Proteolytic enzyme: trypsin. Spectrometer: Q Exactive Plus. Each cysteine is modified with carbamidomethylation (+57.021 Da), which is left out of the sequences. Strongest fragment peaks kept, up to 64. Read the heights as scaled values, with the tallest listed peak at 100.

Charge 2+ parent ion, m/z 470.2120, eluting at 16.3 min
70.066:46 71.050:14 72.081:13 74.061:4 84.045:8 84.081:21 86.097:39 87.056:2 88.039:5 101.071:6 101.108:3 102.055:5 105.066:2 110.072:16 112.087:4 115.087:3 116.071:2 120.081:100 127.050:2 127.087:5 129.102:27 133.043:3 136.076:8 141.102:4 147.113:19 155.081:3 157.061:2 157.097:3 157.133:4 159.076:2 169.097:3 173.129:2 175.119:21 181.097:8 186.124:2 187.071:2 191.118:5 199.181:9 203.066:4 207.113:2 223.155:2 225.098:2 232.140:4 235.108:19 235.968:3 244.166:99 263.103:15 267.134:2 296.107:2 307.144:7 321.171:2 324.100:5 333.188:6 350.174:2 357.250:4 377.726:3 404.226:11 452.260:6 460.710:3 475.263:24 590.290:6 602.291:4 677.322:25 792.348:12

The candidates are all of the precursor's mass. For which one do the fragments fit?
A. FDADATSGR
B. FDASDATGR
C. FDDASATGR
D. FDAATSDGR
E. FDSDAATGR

Best fit: E

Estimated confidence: 99%
Matched peaks: 74.06 [immonium T]; 88.04 [immonium D]; 112.09 [immonium R-NH3]; 120.08 [immonium F]; 175.12 [y1+]; 232.14 [y2+]; 235.11 [a2+]; 263.10 [b2+]; 333.19 [y3+]; 404.23 [y4+]; 475.26 [y5+]; 590.29 [y6+]; 677.32 [y7+]; 792.35 [y8+]